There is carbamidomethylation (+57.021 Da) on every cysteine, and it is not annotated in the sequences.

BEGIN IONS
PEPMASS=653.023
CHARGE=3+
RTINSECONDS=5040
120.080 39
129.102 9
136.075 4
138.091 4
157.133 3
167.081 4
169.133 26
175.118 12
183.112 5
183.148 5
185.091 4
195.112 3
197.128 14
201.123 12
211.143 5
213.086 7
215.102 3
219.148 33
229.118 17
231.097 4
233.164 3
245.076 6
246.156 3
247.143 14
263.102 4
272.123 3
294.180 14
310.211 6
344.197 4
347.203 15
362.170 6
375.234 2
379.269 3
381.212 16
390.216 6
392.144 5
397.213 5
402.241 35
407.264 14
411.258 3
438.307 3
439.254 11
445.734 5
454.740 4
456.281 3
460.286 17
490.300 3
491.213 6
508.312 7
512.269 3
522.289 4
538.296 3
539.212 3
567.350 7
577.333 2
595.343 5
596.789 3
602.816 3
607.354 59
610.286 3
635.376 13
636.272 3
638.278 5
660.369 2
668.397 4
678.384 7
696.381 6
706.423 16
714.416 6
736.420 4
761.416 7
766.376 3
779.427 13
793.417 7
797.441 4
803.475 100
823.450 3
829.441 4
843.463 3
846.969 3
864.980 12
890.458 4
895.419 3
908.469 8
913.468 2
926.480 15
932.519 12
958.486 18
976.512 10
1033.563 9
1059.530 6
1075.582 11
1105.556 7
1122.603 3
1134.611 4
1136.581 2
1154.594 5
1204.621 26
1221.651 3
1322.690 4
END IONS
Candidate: LDPPVITSTTEPVFITAR
Est. probability: 99%
Modified residues: none; Formula: C89H145N21O28; Calculated mass: 1956.0568 Da; Matched intensity: 65%; Organism: Nitrososphaera viennensis
Labelled peaks: {"imm. F": 120.080, "PV-28 internal": 169.133, "y1": 175.118, "DP-28 internal": 185.091, "PP internal": 195.112, "PV internal": 197.128, "a2": 201.123, "DP internal": 213.086, "VF-28 internal": 219.148, "b2": 229.118, "TE internal": 231.097, "y2": 246.156, "VF internal": 247.143, "PPV internal": 294.180, "PVI internal": 310.211, "PVF internal": 344.197, "y3": 347.203, "y7^2": 402.241, "PPVI internal": 407.264, "PVIT internal": 411.258, "y4": 460.286, "PPVIT internal": 508.312, "b5": 522.289, "PPVITS internal": 595.343, "y11-17^2": 602.816, "y5": 607.354, "b6": 635.376, "y6": 706.423, "b7": 736.420, "y7": 803.475, "b8": 823.450, "y16^2": 864.980, "y8": 932.519, "y9": 1033.563, "y10": 1134.611, "b11-18": 1136.581, "b11": 1154.594, "y11-17": 1204.621, "y11": 1221.651, "y12": 1322.690}

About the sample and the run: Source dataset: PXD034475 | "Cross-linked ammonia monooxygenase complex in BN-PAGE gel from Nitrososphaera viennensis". Source species: Nitrososphaera viennensis EN76. Experimental condition: strain: EN76; material: membrane protein complex (ammonia monooxygenase band); treatment: DSSO cross-linking; medium: freshwater medium with ammonium chloride and pyruvate, continuous culture; extract: DDM membrane extract, BN-PAGE band 7. Cleaved with trypsin. How were the spectra acquired? On Q Exactive HF, using HCD.